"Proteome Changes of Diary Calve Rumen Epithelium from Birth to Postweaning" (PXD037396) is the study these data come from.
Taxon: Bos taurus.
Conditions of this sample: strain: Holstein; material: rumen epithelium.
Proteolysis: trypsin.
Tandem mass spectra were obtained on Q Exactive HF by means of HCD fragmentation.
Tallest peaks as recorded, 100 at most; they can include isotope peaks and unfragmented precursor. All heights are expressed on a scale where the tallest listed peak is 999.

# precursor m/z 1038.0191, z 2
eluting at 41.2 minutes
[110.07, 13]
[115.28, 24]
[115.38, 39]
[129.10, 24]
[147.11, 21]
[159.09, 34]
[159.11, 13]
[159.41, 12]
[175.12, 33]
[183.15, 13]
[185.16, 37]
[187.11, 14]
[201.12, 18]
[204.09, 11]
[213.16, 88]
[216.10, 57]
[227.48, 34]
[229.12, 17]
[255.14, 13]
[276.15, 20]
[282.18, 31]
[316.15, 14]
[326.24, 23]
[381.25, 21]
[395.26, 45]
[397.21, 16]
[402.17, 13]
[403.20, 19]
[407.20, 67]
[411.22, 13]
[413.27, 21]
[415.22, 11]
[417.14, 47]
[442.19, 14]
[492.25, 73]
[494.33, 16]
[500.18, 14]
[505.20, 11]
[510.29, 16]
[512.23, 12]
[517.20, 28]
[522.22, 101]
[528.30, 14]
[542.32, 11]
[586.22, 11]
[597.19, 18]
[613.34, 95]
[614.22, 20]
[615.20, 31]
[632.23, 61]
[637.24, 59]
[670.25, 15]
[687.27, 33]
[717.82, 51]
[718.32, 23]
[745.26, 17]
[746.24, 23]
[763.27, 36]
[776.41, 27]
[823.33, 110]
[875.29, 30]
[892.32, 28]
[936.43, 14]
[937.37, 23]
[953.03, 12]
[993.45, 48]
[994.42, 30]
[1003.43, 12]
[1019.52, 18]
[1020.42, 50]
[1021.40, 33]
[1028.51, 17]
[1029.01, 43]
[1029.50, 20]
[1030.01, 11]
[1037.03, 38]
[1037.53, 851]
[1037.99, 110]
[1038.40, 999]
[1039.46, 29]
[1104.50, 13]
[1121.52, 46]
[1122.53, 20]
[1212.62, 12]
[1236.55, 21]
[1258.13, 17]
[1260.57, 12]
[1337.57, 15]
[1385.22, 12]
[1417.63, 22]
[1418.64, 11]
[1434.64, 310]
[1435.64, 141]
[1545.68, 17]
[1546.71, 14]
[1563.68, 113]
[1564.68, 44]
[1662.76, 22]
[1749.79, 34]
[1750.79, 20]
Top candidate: VLLSVEPTDQGC(cam)YPLNNR [99%]
Modifications: carbamidomethylation on C12 | Molecular formula: C89H143N25O30S | Calculated monoisotopic mass: 2074.0153 Da | Share of listed intensity explained: 29% | Protein's organism: Bos taurus | Neutral mass: 2074.024 Da | Order not shown by the fragments: V1-L2, P14-L15
Peak assignments: 175.12: y1, 185.16: a2, 213.16: b2, 316.15: int. SVE, 326.24: b3, 395.26: b4-H2O, 403.20: y3, 413.27: b4, 442.19: int. PTDQ, 494.33: b5-H2O, 613.34: y5, 717.82: y12++, 718.32: y12++ 13C, 776.41: y6, 936.43: y7, 993.45: y8, 1029.01: parent-H2O++, 1029.50: parent-H2O++ 13C, 1030.01: parent-H2O++ 13C2, 1104.50: y9-NH3, 1121.52: y9, 1122.53: y9 13C, 1236.55: y10, 1337.57: y11, 1417.63: y12-NH3, 1434.64: y12, 1435.64: y12 13C, 1545.68: y13-H2O, 1563.68: y13, 1564.68: y13 13C, 1662.76: y14, 1749.79: y15, 1750.79: y15 13C